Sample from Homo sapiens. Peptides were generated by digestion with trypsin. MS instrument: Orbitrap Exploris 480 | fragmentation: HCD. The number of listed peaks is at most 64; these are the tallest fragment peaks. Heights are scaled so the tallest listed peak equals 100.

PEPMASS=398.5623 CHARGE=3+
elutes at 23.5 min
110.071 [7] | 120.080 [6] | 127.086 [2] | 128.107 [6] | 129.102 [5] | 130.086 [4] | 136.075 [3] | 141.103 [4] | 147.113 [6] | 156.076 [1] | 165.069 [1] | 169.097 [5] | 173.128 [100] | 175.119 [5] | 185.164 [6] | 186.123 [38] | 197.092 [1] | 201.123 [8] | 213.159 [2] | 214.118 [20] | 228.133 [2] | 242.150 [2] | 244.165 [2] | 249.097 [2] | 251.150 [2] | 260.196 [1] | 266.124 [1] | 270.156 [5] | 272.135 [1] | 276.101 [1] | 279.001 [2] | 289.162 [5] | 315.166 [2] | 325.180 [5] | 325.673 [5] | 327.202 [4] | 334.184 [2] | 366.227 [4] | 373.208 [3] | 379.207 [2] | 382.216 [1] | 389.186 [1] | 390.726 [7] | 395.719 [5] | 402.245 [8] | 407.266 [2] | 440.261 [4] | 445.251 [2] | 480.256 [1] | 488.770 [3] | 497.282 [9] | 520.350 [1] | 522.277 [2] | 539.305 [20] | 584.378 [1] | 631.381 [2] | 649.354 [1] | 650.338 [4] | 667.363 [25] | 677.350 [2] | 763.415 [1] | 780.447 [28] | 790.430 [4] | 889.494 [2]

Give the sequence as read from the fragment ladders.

Charge 3+ and m/z 398.5623 put the neutral mass of the precursor at 1192.665 Da.

y ladder as read from the C-terminus, with water plus a proton (19.018) as the base:
y1 175.119: +156.101 = R
y2 289.162: +114.043 = N
y3 402.245: +113.083 = L/I
y4 539.305: +137.060 = H
y5 667.363: +128.058 = Q
y6 780.447: +113.084 = L/I
From: last y ion; to: whole peptide (MH+); difference: 413.23 = a gap of unknown composition

b series, read from the N-terminus, starting from a proton (1.007):
b2 201.123: +200.116 = maybe L/I + S, or T + V; order not shown
b3 315.166: +114.043 = N

From b 315.166, y 780.447 and the neutral mass: 99.07 = V

That gives [200.116]NVLQHLNR; these steps do not settle the rest. L stands for leucine or isoleucine, which have the same mass.

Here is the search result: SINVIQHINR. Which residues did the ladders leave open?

The gap of 200.116 is SI, calculated 200.116.
Its calculated mass is 1192.668 Da, and the precursor gives 1192.665.

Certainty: 99%
Fragment matches: 110.071 immonium H, 173.128 a2+, 175.119 y1+, 185.164 int(VI-CO), 186.123 int(NV-CO), 201.123 b2+, 213.159 int(VI), 214.118 int(NV), 228.133 int(IN), 242.150 int(IQ), 251.150 int(HI), 266.124 int(QH), 270.156 y4++, 272.135 y2-NH3+, 289.162 y2+, 315.166 b3+, 325.673 y5-NH3++, 327.202 int(INV), 334.184 y5++, 379.207 int(IQH), 382.216 y6-NH3++, 390.726 y6++, 402.245 y3+, 440.261 y7++, 488.770 y8-NH3++, 497.282 y8++, 522.277 y4-NH3+, 539.305 y4+, 650.338 y5-NH3+, 667.363 y5+, 763.415 y6-NH3+, 780.447 y6+